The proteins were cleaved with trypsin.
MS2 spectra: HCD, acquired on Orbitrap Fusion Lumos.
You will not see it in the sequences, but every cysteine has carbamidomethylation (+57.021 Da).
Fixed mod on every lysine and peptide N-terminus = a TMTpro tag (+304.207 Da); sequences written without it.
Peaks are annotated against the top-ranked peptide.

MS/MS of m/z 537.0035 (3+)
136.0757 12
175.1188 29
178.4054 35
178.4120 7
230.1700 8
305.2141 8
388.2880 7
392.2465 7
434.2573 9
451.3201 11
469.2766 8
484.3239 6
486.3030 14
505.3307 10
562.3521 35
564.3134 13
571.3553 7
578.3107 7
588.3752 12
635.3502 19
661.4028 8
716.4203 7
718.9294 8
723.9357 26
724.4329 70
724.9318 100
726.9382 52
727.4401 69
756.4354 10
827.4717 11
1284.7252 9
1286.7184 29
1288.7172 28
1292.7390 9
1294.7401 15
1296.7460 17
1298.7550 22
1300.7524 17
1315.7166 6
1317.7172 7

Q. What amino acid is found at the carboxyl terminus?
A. Arginine, i.e. R.

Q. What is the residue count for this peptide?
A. Length: 9 residues.

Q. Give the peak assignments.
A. [(175.1188, "y1 +R"), (486.3030, "y4 +PTL"), (588.3752, "y8^2"), (434.2573, "b1 +E"), (578.3107, "b3 +SG"), (562.3521, "b5^2 +LK"), (661.4028, "b7^2 +PT"), (469.2766, "y4-NH3"), (305.2141, "whole tag")]

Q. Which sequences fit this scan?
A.
* ESGLKPTLR, 99%

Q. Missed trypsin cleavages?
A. Count: 0.

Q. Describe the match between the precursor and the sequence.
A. Theory gives m/z 537.0025; the error is then +1.9 ppm.